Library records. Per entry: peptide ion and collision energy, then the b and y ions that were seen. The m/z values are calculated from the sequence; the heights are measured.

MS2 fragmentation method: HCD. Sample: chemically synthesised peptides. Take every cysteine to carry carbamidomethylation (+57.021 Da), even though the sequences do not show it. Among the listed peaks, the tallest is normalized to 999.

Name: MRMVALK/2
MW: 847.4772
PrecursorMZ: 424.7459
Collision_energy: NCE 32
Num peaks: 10
147.1128 490 y1
259.6325 20 b4++
260.1969 100 y2
288.1489 60 b2
295.1511 20 b5++
331.2340 40 y3
419.1894 60 b3
518.2578 220 b4
589.2949 999 b5
702.3790 420 b6

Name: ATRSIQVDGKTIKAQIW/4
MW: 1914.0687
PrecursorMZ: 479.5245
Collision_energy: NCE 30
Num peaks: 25
173.0921 260 b2
205.0972 999 y1
265.1583 50 b5++
318.1812 170 y2
329.1932 280 b3
378.7218 30 b7++
416.2252 150 b4
436.2352 50 b8++
522.8137 90 y9++
529.3093 529 b5
533.3055 80 b15+++
571.0002 50 b16+++
579.3173 100 b11++
580.3271 210 y10++
615.3511 110 y16+++
629.8613 200 y11++
635.8593 90 b12++
645.3719 100 y5
657.3679 490 b6
693.8906 50 y12++
699.9068 90 b13++
756.4363 140 b7
799.4547 80 b15++
859.5036 60 y7
871.4632 140 b8

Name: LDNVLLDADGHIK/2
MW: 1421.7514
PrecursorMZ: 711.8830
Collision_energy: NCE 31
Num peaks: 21
147.1128 70 y1
229.1183 230 b2
260.1969 60 y2
343.1612 809 b3
397.2558 60 y3
442.2296 370 b4
454.2773 270 y4
491.2718 20 y9++
555.3137 130 b5
569.3042 90 y5
597.8275 20 y11++
640.3413 270 y6
655.3409 20 y12++
668.3978 30 b6
755.3682 609 y7
868.4523 839 y8
981.5364 999 y9
1080.6047 120 y10
1163.5691 20 b11
1194.6477 60 y11
1309.6747 30 y12

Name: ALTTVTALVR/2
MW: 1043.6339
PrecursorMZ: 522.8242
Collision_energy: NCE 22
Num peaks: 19
175.1190 60 y1
185.1284 519 b2
274.1874 70 y2
286.1761 230 b3
329.7159 20 y6++
380.2398 20 y7++
387.2238 60 b4
387.2714 90 y3
430.7636 470 y8++
458.3085 220 y4
486.2922 120 b5
487.3057 60 y9++
559.3562 999 y5
587.3399 40 b6
658.4246 430 y6
759.4723 450 y7
771.4611 10 b8
860.5200 809 y8
870.5295 10 b9

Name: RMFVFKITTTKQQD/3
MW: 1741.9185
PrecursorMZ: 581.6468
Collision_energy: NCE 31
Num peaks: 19
134.0448 30 y1
262.1034 90 y2
390.1619 70 y3
405.2282 50 b6++
435.2173 100 b3
461.7702 539 b7++
512.2941 150 b8++
518.2569 130 y4
534.2857 430 b4
613.3417 40 b10++
619.3046 210 y5
677.3892 110 b11++
681.3541 999 b5
720.3522 310 y6
741.4185 200 b12++
809.4491 639 b6
821.4000 719 y7
922.5331 80 b7
934.4840 170 y8

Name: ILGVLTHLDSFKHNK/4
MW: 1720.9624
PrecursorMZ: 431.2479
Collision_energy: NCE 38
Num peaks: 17
131.0815 50 y2++
147.1128 839 y1
227.1754 230 b2
261.1557 999 y2
284.1969 60 b3
337.1927 40 y5++
380.7086 80 y6++
398.2146 969 y3
438.2221 40 y7++
526.3096 280 y4
563.2936 340 y9++
613.8174 140 y10++
673.3780 70 y5
760.4100 310 y6
875.4370 400 y7
988.5211 529 y8
1125.5800 50 y9

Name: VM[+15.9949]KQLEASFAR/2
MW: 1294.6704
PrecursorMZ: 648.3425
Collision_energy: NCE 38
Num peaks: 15
175.1190 280 y1
246.1561 50 y2
247.1111 180 b2
375.2061 30 b3
393.2245 60 y3
480.2565 150 y4
503.2646 60 b4
525.2905 130 y9++
551.2936 490 y5
598.8082 50 y10++
680.3362 549 y6
793.4203 999 y7
903.4604 180 b8
921.4789 819 y8
1049.5739 589 y9